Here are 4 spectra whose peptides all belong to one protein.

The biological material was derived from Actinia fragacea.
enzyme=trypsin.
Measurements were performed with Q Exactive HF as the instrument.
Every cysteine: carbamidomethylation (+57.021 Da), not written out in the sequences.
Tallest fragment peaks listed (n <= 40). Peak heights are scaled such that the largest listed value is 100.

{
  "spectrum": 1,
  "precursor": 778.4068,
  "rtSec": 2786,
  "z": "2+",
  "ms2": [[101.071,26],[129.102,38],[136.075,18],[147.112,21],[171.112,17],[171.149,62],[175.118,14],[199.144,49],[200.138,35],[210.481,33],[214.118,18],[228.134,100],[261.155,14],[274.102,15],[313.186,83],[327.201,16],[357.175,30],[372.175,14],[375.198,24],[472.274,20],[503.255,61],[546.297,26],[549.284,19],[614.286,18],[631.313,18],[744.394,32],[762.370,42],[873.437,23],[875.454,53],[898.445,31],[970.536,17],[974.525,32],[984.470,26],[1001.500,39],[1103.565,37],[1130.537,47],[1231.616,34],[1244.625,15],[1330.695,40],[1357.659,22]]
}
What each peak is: y1 = 147.112, y2 = 261.155, y3 = 375.198, y5 = 503.255, y6 = 631.313, y7 = 744.394, y8 = 873.437, y9 = 1001.500, y10 = 1130.537, y12 = 1357.659, b2 = 199.144, b3 = 313.186, y1-H2O = 129.102, y6-NH3 = 614.286, y9-NH3 = 984.470, a2 = 171.149, internal NL-CO = 200.138, internal VN = 214.118, internal NL = 228.134, internal VNL = 327.201, internal NLE = 357.175, imm. Q = 101.071
Candidates: {"VVNLEQELQGANNK": "99%"}

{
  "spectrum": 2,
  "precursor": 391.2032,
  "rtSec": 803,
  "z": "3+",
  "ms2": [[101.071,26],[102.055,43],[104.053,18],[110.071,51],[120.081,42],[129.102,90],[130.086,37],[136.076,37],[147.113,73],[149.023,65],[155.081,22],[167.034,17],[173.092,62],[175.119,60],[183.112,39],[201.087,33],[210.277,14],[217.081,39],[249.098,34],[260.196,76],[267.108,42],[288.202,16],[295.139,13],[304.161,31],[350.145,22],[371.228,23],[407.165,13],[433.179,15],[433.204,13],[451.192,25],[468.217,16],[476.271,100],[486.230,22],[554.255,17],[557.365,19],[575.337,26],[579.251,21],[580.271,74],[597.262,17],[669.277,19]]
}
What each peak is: y1 = 147.113, y2 = 260.196, y4 = 476.271, y5 = 575.337, b2 = 267.108, b5 = 597.262, y1-H2O = 129.102, y1-NH3 = 130.086, y3-H2O = 371.228, b2-H2O = 249.098, b3-H2O = 350.145, b4-H2O = 451.192, b5-H2O = 579.251, a1 = 102.055, internal SE = 217.081, internal HTTQ = 468.217, imm. Q = 101.071, imm. H = 110.071
Candidates: {"EHTTQVSELK": "99%"}

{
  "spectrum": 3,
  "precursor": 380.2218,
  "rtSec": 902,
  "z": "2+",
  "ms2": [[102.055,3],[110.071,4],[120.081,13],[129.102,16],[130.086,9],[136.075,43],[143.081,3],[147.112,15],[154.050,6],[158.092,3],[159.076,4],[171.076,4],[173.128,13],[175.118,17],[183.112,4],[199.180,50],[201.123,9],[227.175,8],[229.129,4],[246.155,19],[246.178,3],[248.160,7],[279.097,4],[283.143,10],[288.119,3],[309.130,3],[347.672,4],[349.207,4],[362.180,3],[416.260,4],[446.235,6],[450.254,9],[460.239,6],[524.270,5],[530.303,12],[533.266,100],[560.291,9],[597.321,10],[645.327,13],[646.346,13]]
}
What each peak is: y1 = 175.118, y2 = 246.155, y4 = 446.235, y5 = 533.266, y6 = 646.346, b2 = 227.175, y1-NH3 = 158.092, y2-NH3 = 229.129, a2 = 199.180, internal SA = 159.076, internal IS-CO = 173.128, internal IS-H2O = 183.112, internal IS = 201.123, internal SAE = 288.119, imm. E = 102.055
Candidates: {"LISAEAR": "98%"}

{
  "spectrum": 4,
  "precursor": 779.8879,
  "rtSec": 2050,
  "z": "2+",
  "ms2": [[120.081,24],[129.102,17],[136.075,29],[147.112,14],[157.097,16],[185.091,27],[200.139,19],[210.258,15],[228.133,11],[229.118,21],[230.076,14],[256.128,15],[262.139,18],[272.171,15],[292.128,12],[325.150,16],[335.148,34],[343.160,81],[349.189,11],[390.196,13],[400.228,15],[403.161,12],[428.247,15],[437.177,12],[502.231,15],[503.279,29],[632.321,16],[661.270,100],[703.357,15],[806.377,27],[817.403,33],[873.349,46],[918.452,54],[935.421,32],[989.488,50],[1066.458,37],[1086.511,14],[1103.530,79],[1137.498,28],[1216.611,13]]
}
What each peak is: y1 = 147.112, y2 = 262.139, y3 = 390.196, y4 = 503.279, y5 = 632.321, y6 = 703.357, y7 = 817.403, y8 = 918.452, y9 = 989.488, y10 = 1103.530, y11 = 1216.611, b2 = 229.118, b3 = 343.160, y1-H2O = 129.102, y10-NH3 = 1086.511, b3-H2O = 325.150, internal NL-CO = 200.139, internal NL = 228.133, internal DN = 230.076
Candidates: {"IDNLNATNAELQDK": "99%"}

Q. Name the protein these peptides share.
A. Major antigen-like (LOC116302482, A0A6P8ILJ0, Actinia tenebrosa).